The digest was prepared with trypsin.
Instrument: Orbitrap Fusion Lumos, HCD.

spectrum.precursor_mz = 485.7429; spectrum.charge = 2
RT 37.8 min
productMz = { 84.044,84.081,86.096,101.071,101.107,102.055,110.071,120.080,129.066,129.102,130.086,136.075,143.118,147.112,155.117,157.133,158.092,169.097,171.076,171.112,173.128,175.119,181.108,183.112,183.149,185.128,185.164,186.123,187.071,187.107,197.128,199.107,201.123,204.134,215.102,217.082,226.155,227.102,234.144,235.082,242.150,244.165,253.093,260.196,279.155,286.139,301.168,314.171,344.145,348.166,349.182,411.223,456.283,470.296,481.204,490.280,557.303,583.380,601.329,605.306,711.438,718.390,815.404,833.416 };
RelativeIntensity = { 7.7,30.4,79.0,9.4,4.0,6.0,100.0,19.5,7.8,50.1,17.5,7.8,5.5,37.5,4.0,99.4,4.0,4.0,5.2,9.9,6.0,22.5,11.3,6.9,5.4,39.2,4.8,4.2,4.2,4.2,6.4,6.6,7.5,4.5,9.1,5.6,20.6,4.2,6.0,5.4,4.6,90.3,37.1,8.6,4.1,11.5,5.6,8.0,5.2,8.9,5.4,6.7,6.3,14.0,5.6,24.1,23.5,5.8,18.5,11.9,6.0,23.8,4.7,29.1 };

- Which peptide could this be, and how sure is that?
  HDLDLVCR
Est. probability: 98%

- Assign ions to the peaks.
  * 86.096 = imm(L/I)
* 110.071 = imm(H)
* 158.092 = y1-NH3
* 175.119 = y1
* 235.082 = b2-H2O
* 253.093 = b2
* 344.145 = int. DLD
* 348.166 = b3-H2O
* 481.204 = b4
* 490.280 = y4
* 605.306 = y5
* 718.390 = y6
* 815.404 = y7-H2O
* 833.416 = y7

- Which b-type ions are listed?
  b2 and b4.

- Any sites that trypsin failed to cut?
  The peptide contains none.

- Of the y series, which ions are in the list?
  y1, y4, y5, y6 and y7.